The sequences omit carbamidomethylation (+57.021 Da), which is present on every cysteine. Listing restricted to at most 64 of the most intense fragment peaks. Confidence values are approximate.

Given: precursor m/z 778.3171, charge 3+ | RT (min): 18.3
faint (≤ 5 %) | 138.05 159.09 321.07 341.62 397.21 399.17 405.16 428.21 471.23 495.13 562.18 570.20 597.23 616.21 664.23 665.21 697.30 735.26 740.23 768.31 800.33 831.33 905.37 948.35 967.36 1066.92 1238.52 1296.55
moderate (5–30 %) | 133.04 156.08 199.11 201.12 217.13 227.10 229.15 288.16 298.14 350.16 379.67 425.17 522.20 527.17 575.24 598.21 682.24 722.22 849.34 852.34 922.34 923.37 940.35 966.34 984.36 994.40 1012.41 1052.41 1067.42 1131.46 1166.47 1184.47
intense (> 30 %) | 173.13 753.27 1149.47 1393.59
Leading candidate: TVSGTSSCCPFPEAVACGDGHH (near certain, 99%)
Calculated monoisotopic mass: 2331.9307 Da
Mass error: -0.5 ppm
Bonds covered: 13 of 21
Neutral mass: 2331.929 Da
Termini: one end was not made by the enzyme
Residues the ladder does not order: T1-V2, G4-C9, G18-D19, G20-H21
What each peak is: 133.04 -> immonium C(cam), 156.08 -> y(1), 173.13 -> a(2), 199.11 -> int PE-28, 201.12 -> b(2), 227.10 -> int PE, 288.16 -> b(3), 298.14 -> int PEA, 321.07 -> int CC, 341.62 -> y(6)^2, 350.16 -> y(3), 397.21 -> int PEAV, 405.16 -> int CPF, 428.21 -> b(5)-18, 471.23 -> int PFPE, 495.13 -> int SSCC, 522.20 -> y(5), 575.24 -> y(11)^2, 664.23 -> y(6)-18, 682.24 -> y(6), 697.30 -> y(13)^2, 735.26 -> y(7)-18, 753.27 -> y(7), 768.31 -> y(14)-18^2, 852.34 -> y(8), 905.37 -> y(9)-18, 922.34 -> b(9)-18, 923.37 -> y(9), 940.35 -> b(9), 1052.41 -> y(10), 1066.92 -> y(20)^2, 1067.42 -> y(20)^2 iso1, 1131.46 -> y(11)-18, 1149.47 -> y(11), 1166.47 -> b(11)-18, 1184.47 -> b(11), 1296.55 -> y(12), 1393.59 -> y(13)

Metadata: Digest: chymotrypsin. Setup: Q Exactive, HCD.